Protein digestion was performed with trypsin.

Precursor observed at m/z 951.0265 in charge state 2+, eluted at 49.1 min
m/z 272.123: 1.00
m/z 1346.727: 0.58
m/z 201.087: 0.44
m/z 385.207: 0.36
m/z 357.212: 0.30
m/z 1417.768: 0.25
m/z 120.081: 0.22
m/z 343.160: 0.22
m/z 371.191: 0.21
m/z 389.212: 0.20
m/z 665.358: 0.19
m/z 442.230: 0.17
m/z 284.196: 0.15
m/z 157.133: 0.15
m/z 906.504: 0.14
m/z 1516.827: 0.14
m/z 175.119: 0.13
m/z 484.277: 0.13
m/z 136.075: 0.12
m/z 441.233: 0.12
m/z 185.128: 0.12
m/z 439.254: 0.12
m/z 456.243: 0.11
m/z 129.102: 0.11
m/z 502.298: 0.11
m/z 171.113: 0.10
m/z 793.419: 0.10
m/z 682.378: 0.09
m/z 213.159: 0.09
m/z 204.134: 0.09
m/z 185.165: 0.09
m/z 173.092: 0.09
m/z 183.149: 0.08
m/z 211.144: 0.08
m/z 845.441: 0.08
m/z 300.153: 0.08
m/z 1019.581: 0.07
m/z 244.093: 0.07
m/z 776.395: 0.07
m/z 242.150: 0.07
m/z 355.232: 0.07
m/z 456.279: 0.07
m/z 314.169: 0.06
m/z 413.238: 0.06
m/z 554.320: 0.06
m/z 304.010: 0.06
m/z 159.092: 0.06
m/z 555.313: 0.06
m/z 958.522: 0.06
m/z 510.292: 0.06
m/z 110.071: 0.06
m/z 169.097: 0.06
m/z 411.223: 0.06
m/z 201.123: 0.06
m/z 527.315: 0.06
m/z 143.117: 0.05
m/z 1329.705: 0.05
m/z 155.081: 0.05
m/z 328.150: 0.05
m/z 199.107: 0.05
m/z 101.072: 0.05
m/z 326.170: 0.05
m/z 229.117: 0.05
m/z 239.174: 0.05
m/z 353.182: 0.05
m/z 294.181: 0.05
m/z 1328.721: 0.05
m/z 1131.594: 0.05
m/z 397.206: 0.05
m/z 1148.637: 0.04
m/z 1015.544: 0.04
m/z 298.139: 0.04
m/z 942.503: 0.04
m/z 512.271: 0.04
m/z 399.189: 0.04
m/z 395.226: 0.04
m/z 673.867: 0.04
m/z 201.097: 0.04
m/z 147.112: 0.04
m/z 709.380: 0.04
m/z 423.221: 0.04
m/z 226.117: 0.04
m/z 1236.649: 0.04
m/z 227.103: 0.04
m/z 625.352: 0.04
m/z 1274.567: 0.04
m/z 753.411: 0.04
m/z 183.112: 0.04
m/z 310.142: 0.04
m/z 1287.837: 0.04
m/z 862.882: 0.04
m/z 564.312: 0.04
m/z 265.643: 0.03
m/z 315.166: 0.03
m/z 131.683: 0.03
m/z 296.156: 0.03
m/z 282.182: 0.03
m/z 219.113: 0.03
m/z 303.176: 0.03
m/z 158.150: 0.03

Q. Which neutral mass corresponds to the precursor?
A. Computed: 1900.038 Da. Method: (m/z − 1.00728) × 2.

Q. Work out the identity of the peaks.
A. y1 (147.112); y2 (204.134); y4 (389.212); y5 (502.298); y6 (665.358); y7 (793.419); y8 (906.504); y9 (1019.581); y9++ (510.292); y10 (1148.637); y12 (1346.727); y12++ (673.867); y13 (1417.768); y13++ (709.380); y14 (1516.827); b2 (201.087); b3 (272.123); b4 (385.207); b5 (484.277); b6 (555.313); b8 (753.411); y1-H2O (129.102); y3-NH3 (315.166); y7-NH3 (776.395); y10-NH3 (1131.594); y12-H2O (1328.721); y12-NH3 (1329.705); a2 (173.092); a4 (357.212); a5 (456.279); a6 (527.315); p-NH3++ (942.503); int. VA-CO (143.117); int. AI-CO (157.133); int. AP (169.097); int. VA (171.113); int. AI (185.128); int. IV-CO (185.165); int. PT (199.107); int. IV (213.159); int. LQ (242.150); int. AIV (284.196); int. PTE-H2O (310.142); int. EAI (314.169); int. PTE (328.150); int. LLQ (355.232); int. APTE (399.189); int. EAIV (413.238); int. PTEL (441.233); int. PTELL (554.320); int. PTELLQ (682.378); immonium Q (101.072); immonium Y (136.075)

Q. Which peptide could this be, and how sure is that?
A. AEAIVAPTELLQYLGQGK
Confidence: 99%

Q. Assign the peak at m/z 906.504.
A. m/z 906.504 is labelled y8, which refers to the last 8 residues (LQYLGQGK), charge 1+.

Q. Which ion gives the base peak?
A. m/z 272.123 = b3; the first 3 residues (AEA), charge 1+.

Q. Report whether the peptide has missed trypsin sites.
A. Count: 0.